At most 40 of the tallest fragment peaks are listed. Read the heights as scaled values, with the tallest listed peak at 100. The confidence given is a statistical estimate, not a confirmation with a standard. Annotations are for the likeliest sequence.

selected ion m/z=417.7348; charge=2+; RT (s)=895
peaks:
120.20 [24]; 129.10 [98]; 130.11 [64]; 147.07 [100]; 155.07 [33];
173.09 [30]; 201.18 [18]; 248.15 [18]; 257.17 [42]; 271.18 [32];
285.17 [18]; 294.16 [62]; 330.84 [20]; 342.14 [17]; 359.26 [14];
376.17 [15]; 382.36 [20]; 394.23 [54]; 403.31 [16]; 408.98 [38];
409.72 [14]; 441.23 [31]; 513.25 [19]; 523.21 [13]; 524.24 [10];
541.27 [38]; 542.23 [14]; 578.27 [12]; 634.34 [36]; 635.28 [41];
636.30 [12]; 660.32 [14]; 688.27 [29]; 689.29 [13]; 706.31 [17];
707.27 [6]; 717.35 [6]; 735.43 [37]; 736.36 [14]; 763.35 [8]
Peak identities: y1 (147.07), b2 (129.10), y2 (294.16), b3 (257.17), parent-H2O^2+ (408.98), b5 (541.27), b5^2+ (271.18), b6 (688.27), y6^2+ (382.36), a5 (513.25), y5 (706.31), b5 isotope (542.23), a6 (660.32), b6 isotope (689.29), b5-H2O (523.21), y4 (578.27), y6 (763.35), y5 isotope (707.27)
ID: AGKQRM[Oxidation]K [firm, 99%]
Error: +1.1 ppm
Intensity explained: 52%
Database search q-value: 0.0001
Organism: Homo sapiens
Observed mass: 833.455 Da
Residues the ladder does not order: Q4-R5

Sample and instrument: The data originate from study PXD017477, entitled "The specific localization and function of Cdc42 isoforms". The sample derives from Homo sapiens. Recorded for this sample: strain: HEK; material: cell lysate; extract: GFP-Trap immunoprecipitation, on-bead trypsin/LysC digest; time: 2 days after transfection. Protein digestion was performed with trypsin. Recorded with HCD fragmentation (instrument: Orbitrap Fusion). MS2 resolution: low (0.5 m/z tolerance).